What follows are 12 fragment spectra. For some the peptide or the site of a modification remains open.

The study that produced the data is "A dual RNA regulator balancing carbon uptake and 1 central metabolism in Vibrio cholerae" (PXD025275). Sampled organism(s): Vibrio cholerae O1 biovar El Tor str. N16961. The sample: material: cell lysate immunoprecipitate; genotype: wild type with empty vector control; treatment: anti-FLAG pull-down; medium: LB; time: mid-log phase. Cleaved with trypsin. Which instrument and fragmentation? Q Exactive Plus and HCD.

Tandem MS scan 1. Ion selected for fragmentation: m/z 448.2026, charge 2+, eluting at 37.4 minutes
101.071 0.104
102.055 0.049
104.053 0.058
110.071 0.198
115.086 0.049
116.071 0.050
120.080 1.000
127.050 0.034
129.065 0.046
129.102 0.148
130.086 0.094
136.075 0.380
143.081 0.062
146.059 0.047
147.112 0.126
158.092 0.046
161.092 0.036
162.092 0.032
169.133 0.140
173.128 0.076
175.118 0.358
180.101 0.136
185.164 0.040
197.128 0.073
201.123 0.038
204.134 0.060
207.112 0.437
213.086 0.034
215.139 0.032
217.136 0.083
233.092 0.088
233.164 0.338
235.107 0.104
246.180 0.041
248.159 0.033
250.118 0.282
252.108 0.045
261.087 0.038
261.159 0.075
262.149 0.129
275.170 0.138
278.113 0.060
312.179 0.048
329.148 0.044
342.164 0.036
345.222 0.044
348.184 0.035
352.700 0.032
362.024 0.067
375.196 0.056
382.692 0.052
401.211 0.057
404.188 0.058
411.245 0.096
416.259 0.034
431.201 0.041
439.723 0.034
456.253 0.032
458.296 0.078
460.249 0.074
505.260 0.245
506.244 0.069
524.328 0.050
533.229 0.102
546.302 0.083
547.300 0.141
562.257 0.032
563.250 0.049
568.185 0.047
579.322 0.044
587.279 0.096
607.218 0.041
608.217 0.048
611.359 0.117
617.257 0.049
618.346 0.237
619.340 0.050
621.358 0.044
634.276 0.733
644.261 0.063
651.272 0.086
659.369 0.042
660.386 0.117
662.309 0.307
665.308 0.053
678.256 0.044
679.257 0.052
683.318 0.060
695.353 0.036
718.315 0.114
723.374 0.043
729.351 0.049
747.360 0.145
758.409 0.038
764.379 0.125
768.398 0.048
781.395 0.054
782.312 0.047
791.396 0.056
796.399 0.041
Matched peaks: 102.06 -> imm. E, 104.05 -> imm. M, 158.09 -> y1-NH3+, 175.12 -> y1+, 217.14 -> a2+, 375.20 -> y3+, 587.28 -> y5-CH4SO+, 651.27 -> y5+, 718.32 -> y6-CH4SO+, 782.31 -> y6+
Best match: LMEM(ox)AER (75%) / LM(ox)EMAER (15%)
The site of the modification is ambiguous.
Neutral mass: 894.391 Da

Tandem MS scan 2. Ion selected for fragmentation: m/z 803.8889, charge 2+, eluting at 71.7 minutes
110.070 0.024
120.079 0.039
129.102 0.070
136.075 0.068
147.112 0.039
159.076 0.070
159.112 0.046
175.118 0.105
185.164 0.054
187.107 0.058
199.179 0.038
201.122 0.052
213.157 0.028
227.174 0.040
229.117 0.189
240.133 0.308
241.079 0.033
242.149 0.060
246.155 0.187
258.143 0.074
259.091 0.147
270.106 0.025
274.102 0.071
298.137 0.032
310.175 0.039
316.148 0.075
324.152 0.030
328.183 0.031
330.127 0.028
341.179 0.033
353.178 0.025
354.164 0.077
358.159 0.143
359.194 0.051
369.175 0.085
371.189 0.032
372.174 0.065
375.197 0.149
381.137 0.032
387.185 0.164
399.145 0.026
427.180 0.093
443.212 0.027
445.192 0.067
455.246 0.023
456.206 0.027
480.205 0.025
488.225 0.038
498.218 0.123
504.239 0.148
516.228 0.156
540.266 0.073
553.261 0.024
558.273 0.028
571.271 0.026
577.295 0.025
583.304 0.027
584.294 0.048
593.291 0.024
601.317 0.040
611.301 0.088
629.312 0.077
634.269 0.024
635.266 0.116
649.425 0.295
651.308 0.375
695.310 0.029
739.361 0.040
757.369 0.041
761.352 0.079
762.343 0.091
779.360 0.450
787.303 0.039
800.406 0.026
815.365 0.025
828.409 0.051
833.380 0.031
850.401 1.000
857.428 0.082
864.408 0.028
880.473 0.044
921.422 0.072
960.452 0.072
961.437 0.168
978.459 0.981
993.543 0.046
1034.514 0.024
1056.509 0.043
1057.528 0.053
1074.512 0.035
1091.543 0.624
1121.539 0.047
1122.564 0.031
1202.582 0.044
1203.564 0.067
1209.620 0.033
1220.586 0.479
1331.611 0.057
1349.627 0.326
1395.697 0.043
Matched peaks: 120.08 -> imm. F, 159.08 -> b2+, 159.11 -> int. SV-CO, 175.12 -> y1+, 187.11 -> int. SV, 201.12 -> int. VE-CO, 229.12 -> int. VE, 240.13 -> b3-H2O+, 241.08 -> int. EE-H2O, 242.15 -> int. LQ, 246.16 -> y2+, 258.14 -> b3+, 259.09 -> int. EE, 298.14 -> int. SVE-H2O, 316.15 -> int. SVE, 330.13 -> int. EEA, 353.18 -> int. ELQ-H2O, 354.16 -> int. EEL-H2O, 358.16 -> int. VEE, 369.18 -> b4-H2O+, 371.19 -> int. ELQ, 372.17 -> int. EEL, 375.20 -> y3+, 387.19 -> b4+, 445.19 -> int. SVEE, 498.22 -> b5-H2O+, 504.24 -> y4+, 516.23 -> b5+, 601.32 -> a6+, 611.30 -> b6-H2O+, 629.31 -> b6+, 651.31 -> y5+, 739.36 -> b7-H2O+, 757.37 -> b7+, 761.35 -> y6-H2O+, 762.34 -> y6-NH3+, 779.36 -> y6+, 800.41 -> a8+, 828.41 -> b8+, 833.38 -> y7-NH3+, 850.40 -> y7+, 960.45 -> y8-H2O+, 961.44 -> y8-NH3+, 978.46 -> y8+, 1074.51 -> y9-NH3+, 1091.54 -> y9+, 1202.58 -> y10-H2O+, 1203.56 -> y10-NH3+, 1220.59 -> y10+, 1331.61 -> y11-H2O+, 1349.63 -> y11+
Best match: ASVEELQAQFEEAR (99%)
Neutral mass: 1605.763 Da; Residues whose order the peaks leave open: A1-S2

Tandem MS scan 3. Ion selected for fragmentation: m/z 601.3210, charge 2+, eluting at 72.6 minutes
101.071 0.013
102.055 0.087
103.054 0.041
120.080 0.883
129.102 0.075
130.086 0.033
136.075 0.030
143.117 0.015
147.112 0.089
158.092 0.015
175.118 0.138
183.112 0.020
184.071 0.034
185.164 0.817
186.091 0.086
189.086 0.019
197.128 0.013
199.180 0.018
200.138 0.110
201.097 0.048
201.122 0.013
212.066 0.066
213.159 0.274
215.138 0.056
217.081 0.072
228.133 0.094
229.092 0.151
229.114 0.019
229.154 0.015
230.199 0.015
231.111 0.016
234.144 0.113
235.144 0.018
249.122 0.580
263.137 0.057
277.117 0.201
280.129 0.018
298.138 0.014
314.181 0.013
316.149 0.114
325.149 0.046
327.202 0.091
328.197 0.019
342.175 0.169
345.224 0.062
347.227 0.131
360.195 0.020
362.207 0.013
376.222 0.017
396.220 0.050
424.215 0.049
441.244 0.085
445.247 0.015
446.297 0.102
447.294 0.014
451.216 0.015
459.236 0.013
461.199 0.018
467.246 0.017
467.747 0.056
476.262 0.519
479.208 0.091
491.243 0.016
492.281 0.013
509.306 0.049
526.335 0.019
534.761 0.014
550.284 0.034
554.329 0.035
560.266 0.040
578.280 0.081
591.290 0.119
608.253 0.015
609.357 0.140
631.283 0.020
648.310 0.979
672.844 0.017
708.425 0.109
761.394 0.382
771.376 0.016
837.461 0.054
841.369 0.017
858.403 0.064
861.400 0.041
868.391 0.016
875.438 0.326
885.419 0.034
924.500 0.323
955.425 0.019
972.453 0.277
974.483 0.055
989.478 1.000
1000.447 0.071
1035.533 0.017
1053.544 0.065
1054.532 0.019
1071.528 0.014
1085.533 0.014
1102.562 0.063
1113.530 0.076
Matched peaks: 158.09 -> y1-NH3+, 175.12 -> y1+, 185.16 -> a2+, 200.14 -> int. IN-CO, 201.10 -> int. NN-CO, 213.16 -> b2+, 228.13 -> int. IN, 229.09 -> int. NN, 316.15 -> y6-NH3++, 327.20 -> b3+, 328.20 -> y3-NH3+, 342.18 -> int. INN, 345.22 -> y3+, 424.22 -> b4-NH3+, 441.24 -> b4+, 459.24 -> y4-NH3+, 476.26 -> y4+, 526.34 -> a5+, 554.33 -> b5+, 591.29 -> y5+, 631.28 -> y6-NH3+, 648.31 -> y6+, 761.39 -> y7+, 858.40 -> y8-NH3+, 875.44 -> y8+, 972.45 -> y9-NH3+, 989.48 -> y9+, 1085.53 -> y10-NH3+, 1102.56 -> y10+
Best match: VINNLGDMGIR (99%)
Neutral mass: 1200.627 Da; Residues whose order the peaks leave open: G9-I10

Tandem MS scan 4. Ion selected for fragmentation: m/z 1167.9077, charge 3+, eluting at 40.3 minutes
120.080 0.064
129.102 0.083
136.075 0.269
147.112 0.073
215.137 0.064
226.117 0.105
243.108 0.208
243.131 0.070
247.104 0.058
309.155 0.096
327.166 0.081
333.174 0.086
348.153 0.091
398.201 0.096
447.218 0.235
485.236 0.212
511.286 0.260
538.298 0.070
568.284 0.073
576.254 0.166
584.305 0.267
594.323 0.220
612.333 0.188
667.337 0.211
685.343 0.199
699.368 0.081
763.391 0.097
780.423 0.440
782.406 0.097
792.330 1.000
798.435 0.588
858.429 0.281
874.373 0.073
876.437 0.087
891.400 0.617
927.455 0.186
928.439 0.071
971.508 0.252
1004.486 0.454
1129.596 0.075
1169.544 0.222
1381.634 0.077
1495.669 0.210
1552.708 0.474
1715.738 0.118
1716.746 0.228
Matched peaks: 129.10 -> y1-H2O+, 136.08 -> imm. Y, 147.11 -> y1+, 215.14 -> a2+, 226.12 -> int. PQ, 243.11 -> int. NQ, 243.13 -> b2+, 309.16 -> int. PQT-H2O, 327.17 -> int. PQT, 333.17 -> y3+, 398.20 -> int. PQTA, 447.22 -> y4+, 485.24 -> b4+, 511.29 -> int. PQTAI, 576.25 -> y5+, 584.31 -> b5+, 612.33 -> int. PQTAIT, 667.34 -> b6-H2O+, 685.34 -> b6+, 780.42 -> b7-H2O+, 792.33 -> y7+, 798.44 -> b7+, 874.37 -> y8-NH3+, 891.40 -> y8+, 1004.49 -> y9+, 1495.67 -> y13+, 1552.71 -> y14+, 1715.74 -> y15+, 1716.75 -> y15+ isotope
Best match: LENQVTLPQTAITYTLYGDNVYIVSEENGEK (90%)
Neutral mass: 3500.701 Da; Residues whose order the peaks leave open: L1-E2, N3-Q4, P8-L16, D19-Y22, S25-E26, G29-E30

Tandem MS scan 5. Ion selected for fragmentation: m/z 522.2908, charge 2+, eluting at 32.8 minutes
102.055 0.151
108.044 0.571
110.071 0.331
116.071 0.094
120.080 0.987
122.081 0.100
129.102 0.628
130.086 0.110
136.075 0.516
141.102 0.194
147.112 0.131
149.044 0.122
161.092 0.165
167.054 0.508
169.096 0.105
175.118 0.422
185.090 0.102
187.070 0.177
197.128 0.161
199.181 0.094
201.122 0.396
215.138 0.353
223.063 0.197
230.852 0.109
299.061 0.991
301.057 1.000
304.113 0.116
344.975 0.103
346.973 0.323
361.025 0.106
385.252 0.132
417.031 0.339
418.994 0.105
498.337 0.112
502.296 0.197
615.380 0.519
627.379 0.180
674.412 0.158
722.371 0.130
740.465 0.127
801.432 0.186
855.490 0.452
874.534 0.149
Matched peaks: 102.06 -> imm. E, 161.09 -> a2+, 175.12 -> y1+, 304.11 -> b3+, 385.25 -> y3+, 498.34 -> y4+, 627.38 -> y5+, 740.47 -> y6+, 855.49 -> y7+
Best match: TSDLELPLR (90%)
Neutral mass: 1042.567 Da; Residues whose order the peaks leave open: T1-S2, P7-L8

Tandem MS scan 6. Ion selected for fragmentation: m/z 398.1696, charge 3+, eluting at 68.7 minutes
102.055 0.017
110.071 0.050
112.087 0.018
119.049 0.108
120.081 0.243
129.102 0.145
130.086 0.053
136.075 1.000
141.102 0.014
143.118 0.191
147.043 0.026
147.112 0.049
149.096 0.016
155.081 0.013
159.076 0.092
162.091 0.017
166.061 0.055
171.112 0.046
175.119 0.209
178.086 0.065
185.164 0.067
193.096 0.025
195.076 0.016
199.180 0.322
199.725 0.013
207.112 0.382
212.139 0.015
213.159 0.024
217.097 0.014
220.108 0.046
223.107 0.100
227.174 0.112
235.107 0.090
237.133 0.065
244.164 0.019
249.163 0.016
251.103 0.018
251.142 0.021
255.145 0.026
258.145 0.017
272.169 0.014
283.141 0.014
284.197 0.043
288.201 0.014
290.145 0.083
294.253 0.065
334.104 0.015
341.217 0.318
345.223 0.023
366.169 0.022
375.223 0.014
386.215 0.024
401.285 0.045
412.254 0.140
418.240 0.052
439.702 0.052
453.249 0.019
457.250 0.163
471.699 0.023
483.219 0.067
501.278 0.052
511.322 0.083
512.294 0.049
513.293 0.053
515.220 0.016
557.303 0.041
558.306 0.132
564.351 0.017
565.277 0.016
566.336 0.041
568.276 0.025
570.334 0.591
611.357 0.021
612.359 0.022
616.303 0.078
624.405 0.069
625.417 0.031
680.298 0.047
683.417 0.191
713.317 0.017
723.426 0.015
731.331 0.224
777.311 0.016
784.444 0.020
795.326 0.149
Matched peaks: 112.09 -> imm. R-NH3, 120.08 -> imm. F, 136.08 -> imm. Y, 175.12 -> y1+, 223.11 -> a2+, 251.10 -> b2+, 251.14 -> y4-CH4SO++, 283.14 -> y4++, 290.15 -> y2+, 418.24 -> y3+, 439.70 -> y7-CH4SO++, 471.70 -> y7++, 483.22 -> y8-CH4SO++, 501.28 -> y4-CH4SO+, 515.22 -> y8++, 565.28 -> y4+, 616.30 -> y5-CH4SO+, 680.30 -> y5+, 731.33 -> y6-CH4SO+, 777.31 -> y6-H2O+, 795.33 -> y6+
Best match: YSFDDM(ox)KDR (99%)
Neutral mass: 1191.487 Da; Residues whose order the peaks leave open: none

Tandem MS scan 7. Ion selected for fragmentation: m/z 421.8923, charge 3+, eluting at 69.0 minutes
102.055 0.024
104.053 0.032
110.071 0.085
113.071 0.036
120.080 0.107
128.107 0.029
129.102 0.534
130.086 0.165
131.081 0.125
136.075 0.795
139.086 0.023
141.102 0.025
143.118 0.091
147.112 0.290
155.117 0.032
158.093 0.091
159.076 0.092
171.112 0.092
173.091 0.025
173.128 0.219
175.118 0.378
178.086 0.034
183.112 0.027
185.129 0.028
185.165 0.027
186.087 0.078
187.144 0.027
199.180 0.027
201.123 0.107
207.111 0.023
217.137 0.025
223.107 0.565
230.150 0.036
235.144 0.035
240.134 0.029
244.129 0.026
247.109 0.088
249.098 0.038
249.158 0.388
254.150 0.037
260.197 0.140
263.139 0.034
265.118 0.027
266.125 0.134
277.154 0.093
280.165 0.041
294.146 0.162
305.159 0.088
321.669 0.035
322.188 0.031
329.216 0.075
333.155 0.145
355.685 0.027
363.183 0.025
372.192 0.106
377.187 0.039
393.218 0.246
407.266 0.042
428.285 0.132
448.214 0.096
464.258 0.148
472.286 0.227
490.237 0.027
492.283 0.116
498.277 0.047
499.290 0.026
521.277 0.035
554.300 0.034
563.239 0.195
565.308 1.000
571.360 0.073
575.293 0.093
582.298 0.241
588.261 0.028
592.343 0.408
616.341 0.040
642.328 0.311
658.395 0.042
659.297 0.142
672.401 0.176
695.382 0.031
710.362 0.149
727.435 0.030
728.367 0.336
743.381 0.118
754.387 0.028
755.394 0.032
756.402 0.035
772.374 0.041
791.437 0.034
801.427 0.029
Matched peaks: 102.06 -> imm. E, 104.05 -> imm. M, 129.10 -> y1-H2O+, 130.09 -> y1-NH3+, 131.08 -> a2+, 147.11 -> y1+, 159.08 -> b2+, 230.15 -> y2-CH4SO+, 294.15 -> y2+, 329.22 -> y3-CH4SO+, 393.22 -> y3+, 428.29 -> y4-CH4SO+, 492.28 -> y4+, 588.26 -> b6+, 659.30 -> b7+, 727.44 -> y7-CH4SO+, 772.37 -> b8+, 791.44 -> y7+
Best match: ASGEKDALVVM(ox)K (90%)
Neutral mass: 1262.655 Da; Residues whose order the peaks leave open: A1-S2, G3-K5

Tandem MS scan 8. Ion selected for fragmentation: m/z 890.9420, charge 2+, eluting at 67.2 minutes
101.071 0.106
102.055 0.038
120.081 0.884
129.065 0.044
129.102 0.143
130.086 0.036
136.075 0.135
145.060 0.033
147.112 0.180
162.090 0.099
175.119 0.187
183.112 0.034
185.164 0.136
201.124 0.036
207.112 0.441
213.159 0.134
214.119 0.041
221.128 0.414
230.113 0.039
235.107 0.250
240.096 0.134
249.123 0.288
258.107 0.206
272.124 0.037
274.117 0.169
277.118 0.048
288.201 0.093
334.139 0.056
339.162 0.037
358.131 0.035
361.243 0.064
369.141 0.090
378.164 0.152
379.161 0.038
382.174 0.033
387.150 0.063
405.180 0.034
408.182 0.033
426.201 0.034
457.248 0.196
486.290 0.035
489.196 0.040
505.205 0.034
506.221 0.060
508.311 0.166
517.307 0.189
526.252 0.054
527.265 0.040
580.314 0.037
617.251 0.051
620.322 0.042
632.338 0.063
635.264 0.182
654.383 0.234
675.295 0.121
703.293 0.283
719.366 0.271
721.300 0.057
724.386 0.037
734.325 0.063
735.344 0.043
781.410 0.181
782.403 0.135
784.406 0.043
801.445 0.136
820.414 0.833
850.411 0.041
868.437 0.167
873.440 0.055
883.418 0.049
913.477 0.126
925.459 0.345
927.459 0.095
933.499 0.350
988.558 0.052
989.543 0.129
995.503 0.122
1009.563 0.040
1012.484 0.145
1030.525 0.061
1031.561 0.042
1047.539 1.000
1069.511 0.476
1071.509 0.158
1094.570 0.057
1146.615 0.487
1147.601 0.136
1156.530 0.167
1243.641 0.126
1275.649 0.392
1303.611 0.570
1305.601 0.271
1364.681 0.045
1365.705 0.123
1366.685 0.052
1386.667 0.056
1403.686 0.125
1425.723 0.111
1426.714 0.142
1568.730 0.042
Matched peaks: 101.07 -> imm. Q, 102.06 -> imm. E, 120.08 -> imm. F, 175.12 -> y1+, 214.12 -> int. VN, 221.13 -> a2+, 230.11 -> int. QT, 240.10 -> int. EQ-H2O, 249.12 -> b2+, 258.11 -> int. EQ, 277.12 -> int. FE, 288.20 -> y2+, 369.14 -> int. EQE-H2O, 378.16 -> b3+, 387.15 -> int. EQE, 489.20 -> b4-NH3+, 506.22 -> b4+, 517.31 -> y4+, 617.25 -> b5-H2O+, 632.34 -> y5+, 635.26 -> b5+, 719.37 -> y6+, 734.33 -> b6+, 820.41 -> y7+, 933.50 -> y8+, 1030.53 -> y9-NH3+, 1047.54 -> y9+, 1146.62 -> y10+, 1275.65 -> y11+, 1386.67 -> y12-NH3+, 1403.69 -> y12+
Best match: TFEQEVNITSDQTIR (99%)
Neutral mass: 1779.869 Da; Residues whose order the peaks leave open: T1-F2, Q12-T13

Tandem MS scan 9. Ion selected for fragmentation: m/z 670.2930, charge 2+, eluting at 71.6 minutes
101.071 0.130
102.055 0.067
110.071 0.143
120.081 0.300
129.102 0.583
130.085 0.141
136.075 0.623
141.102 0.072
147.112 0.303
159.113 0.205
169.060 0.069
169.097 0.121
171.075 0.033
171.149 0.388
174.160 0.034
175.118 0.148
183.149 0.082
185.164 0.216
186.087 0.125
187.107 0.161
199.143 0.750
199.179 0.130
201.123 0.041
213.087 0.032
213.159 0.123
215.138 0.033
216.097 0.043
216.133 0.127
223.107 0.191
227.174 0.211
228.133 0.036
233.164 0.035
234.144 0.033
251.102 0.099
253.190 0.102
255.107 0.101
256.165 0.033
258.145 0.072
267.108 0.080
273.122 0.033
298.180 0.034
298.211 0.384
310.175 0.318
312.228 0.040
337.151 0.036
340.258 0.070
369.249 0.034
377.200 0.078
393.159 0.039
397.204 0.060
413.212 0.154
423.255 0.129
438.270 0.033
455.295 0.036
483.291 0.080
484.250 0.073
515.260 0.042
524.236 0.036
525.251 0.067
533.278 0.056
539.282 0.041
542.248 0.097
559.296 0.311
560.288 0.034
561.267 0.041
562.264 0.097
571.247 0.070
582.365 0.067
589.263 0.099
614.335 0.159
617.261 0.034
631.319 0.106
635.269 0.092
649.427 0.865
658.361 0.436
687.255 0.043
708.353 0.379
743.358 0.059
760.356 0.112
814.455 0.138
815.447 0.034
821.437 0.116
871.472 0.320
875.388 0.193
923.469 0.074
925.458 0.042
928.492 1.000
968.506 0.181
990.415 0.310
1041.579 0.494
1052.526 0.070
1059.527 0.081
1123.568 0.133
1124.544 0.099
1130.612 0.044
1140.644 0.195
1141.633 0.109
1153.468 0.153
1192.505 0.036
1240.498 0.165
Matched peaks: 102.06 -> imm. E, 110.07 -> imm. H, 120.08 -> imm. F, 129.10 -> y1-H2O+, 130.09 -> y1-NH3+, 136.08 -> imm. Y, 147.11 -> y1+, 159.11 -> a2+, 169.10 -> b2-H2O+, 187.11 -> b2+, 258.15 -> y2-H2O+, 413.21 -> y3+, 484.25 -> y4+, 631.32 -> y5+, 760.36 -> y6+, 875.39 -> y7+, 990.42 -> y8+, 1153.47 -> y9+, 1240.50 -> y10+
Best match: VSYDDEFAHEK (99%)
Neutral mass: 1338.571 Da; Residues whose order the peaks leave open: H9-E10

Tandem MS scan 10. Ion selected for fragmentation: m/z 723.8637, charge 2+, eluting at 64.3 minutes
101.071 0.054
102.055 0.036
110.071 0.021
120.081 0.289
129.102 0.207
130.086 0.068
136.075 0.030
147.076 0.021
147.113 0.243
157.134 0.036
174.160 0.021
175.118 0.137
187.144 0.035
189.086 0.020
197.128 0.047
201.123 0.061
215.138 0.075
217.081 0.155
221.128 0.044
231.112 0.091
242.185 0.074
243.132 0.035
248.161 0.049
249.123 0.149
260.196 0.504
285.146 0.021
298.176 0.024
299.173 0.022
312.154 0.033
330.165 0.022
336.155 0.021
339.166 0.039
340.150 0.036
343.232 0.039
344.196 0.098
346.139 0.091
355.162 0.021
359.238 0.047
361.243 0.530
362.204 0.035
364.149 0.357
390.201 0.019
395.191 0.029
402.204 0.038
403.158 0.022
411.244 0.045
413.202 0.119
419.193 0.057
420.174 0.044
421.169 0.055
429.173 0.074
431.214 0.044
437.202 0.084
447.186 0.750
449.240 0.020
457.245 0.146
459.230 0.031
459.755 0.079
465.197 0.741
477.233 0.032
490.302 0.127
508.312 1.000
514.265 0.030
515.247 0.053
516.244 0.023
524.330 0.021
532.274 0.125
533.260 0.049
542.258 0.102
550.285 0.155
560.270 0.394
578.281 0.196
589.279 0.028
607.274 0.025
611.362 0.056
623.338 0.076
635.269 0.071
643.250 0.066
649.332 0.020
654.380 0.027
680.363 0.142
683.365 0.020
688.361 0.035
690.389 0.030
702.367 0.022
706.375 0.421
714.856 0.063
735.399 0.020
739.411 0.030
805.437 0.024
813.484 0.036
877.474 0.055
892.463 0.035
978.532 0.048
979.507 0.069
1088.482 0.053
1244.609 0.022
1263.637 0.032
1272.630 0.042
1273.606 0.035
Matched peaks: 101.07 -> imm. Q, 102.06 -> imm. E, 129.10 -> y1-H2O+, 130.09 -> y1-NH3+, 147.11 -> y1+, 248.16 -> y2+, 312.15 -> a3+, 340.15 -> b3+, 343.23 -> y3-H2O+, 361.24 -> y3+, 714.86 -> precursor-H2O++, 813.48 -> y8-CH4SO+, 877.47 -> y8+, 978.53 -> y9+
Best match: (pyro)-QDLETGAM(ox)QILTK (90%)
Neutral mass: 1445.713 Da; Residues whose order the peaks leave open: Q1-L3, G6-I10

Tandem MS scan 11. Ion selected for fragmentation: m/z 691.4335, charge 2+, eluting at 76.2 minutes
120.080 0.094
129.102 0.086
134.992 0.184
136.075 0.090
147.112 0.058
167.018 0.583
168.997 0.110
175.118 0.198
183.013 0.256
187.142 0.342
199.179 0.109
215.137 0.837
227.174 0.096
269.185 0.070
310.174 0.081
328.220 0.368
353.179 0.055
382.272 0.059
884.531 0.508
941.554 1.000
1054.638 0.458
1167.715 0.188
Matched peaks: 175.12 -> y1+, 187.14 -> a2+, 199.18 -> int. LI-CO, 215.14 -> b2+, 227.17 -> int. LI, 328.22 -> b3+, 884.53 -> y8+, 941.55 -> y9+, 1054.64 -> y10+, 1167.72 -> y11+
Best match: TLIIGPAALLLMR (90%)
Neutral mass: 1380.852 Da; Residues whose order the peaks leave open: T1-L2, P6-M12

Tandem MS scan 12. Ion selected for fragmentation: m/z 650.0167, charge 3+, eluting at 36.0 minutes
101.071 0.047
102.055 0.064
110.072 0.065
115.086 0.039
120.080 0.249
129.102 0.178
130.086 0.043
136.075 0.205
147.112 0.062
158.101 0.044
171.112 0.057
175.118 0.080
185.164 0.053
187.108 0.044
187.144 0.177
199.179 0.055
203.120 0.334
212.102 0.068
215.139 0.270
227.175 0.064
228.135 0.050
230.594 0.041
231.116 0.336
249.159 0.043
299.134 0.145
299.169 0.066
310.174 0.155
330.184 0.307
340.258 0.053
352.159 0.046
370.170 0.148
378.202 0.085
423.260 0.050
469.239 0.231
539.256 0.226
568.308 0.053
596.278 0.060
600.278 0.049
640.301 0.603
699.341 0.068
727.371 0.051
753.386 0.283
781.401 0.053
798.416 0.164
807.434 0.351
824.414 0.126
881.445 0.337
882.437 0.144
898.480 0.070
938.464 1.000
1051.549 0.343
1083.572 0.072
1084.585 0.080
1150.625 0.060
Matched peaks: 136.08 -> imm. Y, 171.11 -> int. AV, 175.12 -> y1+, 187.14 -> int. IT-CO, 203.12 -> a2+, 212.10 -> int. PN, 215.14 -> int. IT, 228.14 -> int. IGG, 231.12 -> b2+, 299.13 -> int. PNS, 299.17 -> int. IGGA, 330.18 -> b3+, 370.17 -> int. PNSA, 469.24 -> int. PNSAV, 539.26 -> y4+, 640.30 -> y5+, 753.39 -> y6+, 798.42 -> b8+, 881.45 -> y8+, 938.46 -> y9+, 1051.55 -> y10+, 1150.63 -> y11+
Best match: MVVVPNSAVIGGAITNYSR (99%)
Neutral mass: 1947.028 Da; Residues whose order the peaks leave open: M1-V2, V4-A8, G12-A13, N16-S18